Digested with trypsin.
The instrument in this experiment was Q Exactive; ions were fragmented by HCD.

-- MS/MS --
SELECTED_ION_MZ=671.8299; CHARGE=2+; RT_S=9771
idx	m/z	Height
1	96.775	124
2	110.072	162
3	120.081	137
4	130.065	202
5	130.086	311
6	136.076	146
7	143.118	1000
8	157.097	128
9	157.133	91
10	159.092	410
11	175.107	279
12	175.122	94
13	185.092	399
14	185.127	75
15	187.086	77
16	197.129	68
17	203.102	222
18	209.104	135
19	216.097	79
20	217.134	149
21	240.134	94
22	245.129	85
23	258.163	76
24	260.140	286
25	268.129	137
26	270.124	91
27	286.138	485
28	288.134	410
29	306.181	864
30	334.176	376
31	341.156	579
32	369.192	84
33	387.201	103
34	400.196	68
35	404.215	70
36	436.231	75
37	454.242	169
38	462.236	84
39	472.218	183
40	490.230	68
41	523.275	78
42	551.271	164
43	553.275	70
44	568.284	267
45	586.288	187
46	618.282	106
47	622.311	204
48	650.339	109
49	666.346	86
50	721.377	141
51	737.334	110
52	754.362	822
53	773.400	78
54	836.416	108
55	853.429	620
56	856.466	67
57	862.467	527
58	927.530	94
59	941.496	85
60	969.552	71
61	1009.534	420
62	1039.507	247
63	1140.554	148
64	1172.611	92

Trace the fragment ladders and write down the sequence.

Precursor neutral mass is 1341.645 Da (m/z 671.8299, charge state 2+).

y-ion series, C-terminus onward, starting at 19.018 (water plus a proton):
y(n) 341.156: +322.138 = a stretch that the mass alone does not identify
y(n) 454.242: +113.086 = L/I
y(n) 568.284: +114.042 = N
y(n) 754.362: +186.078 = W
y(n) 853.429: +99.067 = V
y(n) 1039.507: +186.078 = W
y(n) 1140.554: +101.047 = T
Step from the last y ion to MH+: 202.10 = a gap consistent with T + T

Reading the b ions from the N-terminus, with a proton (1.007) as the start:
b2 203.102: +202.095 = a gap that may be A + M, or C + V, or T + T (this step gives no order)
b4 490.230: +287.128 = a gap that may be M + R, or T + W (this step gives no order)

These steps get as far as [202.095 Da]TWVWNL[322.138 Da], leaving the gaps open. Any L could be I.

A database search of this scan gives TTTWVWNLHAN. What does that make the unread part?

- TT: calculated 202.095, observed 202.095
- HAN: calculated 322.139, observed 322.138
The peptide's calculated mass is 1341.647 Da.

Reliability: confident
Assignments: 754.362: y6, 853.429: y7, 341.156: y3, 286.138: b3-H2O, 159.092: imm W, 288.134: internal-TW, 185.092: b2-H2O, 260.140: internal-TW-CO, 175.107: a2, 568.284: y5, 1039.507: y8, 203.102: b2, 472.218: b4-H2O, 454.242: y4, 551.271: internal-WNLH, 110.072: imm H, 1140.554: y9, 209.104: internal-HA, 737.334: y6-NH3, 387.201: internal-TWV, 270.124: internal-TW-H2O, 462.236: a4, 369.192: internal-TWV-H2O, 436.231: y4-H2O, 490.230: b4, 400.196: internal-VWN